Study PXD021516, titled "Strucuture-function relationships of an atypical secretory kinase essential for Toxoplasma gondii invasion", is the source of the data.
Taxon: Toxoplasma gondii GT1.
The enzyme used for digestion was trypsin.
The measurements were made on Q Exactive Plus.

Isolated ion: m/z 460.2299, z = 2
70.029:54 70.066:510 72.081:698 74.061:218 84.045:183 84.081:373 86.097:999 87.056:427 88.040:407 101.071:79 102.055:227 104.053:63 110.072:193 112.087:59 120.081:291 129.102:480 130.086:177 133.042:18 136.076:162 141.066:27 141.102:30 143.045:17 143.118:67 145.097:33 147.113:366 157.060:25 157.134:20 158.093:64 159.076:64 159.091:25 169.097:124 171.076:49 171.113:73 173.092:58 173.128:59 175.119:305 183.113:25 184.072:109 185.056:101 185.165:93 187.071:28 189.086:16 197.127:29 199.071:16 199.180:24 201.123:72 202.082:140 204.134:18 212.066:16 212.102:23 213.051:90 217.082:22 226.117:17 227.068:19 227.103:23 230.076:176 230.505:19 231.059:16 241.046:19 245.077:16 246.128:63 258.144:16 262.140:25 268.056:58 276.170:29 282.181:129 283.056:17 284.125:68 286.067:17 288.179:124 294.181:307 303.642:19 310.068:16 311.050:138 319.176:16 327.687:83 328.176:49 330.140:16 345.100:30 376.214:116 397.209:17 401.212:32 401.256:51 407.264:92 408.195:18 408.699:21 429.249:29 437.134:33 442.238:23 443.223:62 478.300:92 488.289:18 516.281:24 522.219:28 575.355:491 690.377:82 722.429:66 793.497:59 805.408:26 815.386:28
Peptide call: NDDPALFK
How sure: 99%
Modifications: none | Formula: C41H62N10O14 | Explained intensity: 57% | Bond coverage: 7 of 7 | From protein: Uncharacterized protein (TGGT1_235160, S7WBE3) | Protein positions: 414-421 | Protein's organism: Toxoplasma gondii | Neutral mass: 918.445 Da
Annotated peaks:
Imm-L/I	86.097
Imm-P	70.066
y5	575.355
y1-18	129.102
a1	87.056
Imm-D	88.040
Imm-K-17	84.081
y1	147.113
y2	294.181
Imm-F	120.081
y1-17	130.086
b2	230.076
a2	202.082
int. PAL	282.181
int. PA	169.097
y5^2+	288.179
y4	478.300
y3	407.264
b2-17	213.051
y6	690.377
int. DPA	284.125
int. PA-28	141.102
b3	345.100
y2-18	276.170
int. PALF	429.249
y7	805.408
int. DPAL	397.209
int. DD	231.059
b2-18	212.066